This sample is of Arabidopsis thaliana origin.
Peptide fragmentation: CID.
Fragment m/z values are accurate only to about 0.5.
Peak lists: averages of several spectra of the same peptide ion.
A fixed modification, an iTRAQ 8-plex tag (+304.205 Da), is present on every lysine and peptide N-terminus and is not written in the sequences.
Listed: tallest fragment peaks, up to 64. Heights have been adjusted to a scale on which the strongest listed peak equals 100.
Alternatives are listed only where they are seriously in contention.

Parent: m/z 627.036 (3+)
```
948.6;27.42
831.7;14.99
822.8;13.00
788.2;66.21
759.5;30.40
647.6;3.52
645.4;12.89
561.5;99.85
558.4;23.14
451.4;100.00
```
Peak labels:
y1	451.4
y7++	561.5
y11++	759.5
b3	558.4
b4	645.4
Candidate: GPVSLPSQMNLK (fairly confident)
Modifications: only the fixed ones
Formula: C69[13C]14H143N21[15N]2O23S
Calculated monoisotopic mass: 1878.0858 Da
Share of listed intensity explained: 68%
Order taken from the database: P2-V3, P6-L11